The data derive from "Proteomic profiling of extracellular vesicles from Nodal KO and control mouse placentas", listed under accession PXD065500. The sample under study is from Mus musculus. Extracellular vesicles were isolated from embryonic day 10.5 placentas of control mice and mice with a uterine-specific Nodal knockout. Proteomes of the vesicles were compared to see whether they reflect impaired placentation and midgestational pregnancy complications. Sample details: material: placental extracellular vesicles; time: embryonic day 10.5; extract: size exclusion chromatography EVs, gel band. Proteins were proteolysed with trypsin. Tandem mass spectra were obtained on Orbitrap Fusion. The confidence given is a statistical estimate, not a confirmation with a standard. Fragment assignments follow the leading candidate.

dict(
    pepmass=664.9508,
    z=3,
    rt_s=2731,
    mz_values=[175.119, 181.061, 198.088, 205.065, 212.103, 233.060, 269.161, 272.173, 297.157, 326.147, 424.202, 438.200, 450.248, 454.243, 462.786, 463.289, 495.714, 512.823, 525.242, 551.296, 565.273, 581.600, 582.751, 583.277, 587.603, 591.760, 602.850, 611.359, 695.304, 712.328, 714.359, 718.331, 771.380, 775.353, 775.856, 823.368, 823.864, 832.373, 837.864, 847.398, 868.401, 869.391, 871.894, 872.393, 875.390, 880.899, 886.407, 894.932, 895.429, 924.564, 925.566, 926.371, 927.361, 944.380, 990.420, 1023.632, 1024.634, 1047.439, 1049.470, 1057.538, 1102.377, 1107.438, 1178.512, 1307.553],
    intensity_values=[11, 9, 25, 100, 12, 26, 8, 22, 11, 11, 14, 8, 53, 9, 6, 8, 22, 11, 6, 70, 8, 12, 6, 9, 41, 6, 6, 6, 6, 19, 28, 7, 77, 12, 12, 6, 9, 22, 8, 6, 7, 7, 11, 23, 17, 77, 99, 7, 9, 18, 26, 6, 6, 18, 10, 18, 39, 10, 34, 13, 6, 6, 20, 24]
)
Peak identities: 175.12 y1, 205.07 a2, 212.10 int(PN), 233.06 b2, 326.15 int(PNN), 450.25 y4, 454.24 int(PNNK), 525.24 y9^2, 551.30 y5, 583.28 int(PNNKE), 587.60 y15^3, 712.33 int(PNNKEE), 714.36 y6, 718.33 y12^2, 771.38 y7, 775.35 y13^2, 775.86 y13^2 13C, 823.37 y14-18^2, 823.86 y14-17^2, 832.37 y14^2, 868.40 y8-18, 869.39 y8-18 13C, 871.89 y15-18^2, 872.39 y15-17^2, 880.90 y15^2, 886.41 y8, 926.37 b8-18, 927.36 b8-17, 944.38 b8, 1049.47 y9, 1107.44 b9, 1178.51 y10, 1307.55 y11
Candidate: C[+58.0055]APNNKEEYN[+0.9840]GYTGAFR (highly likely, 90%)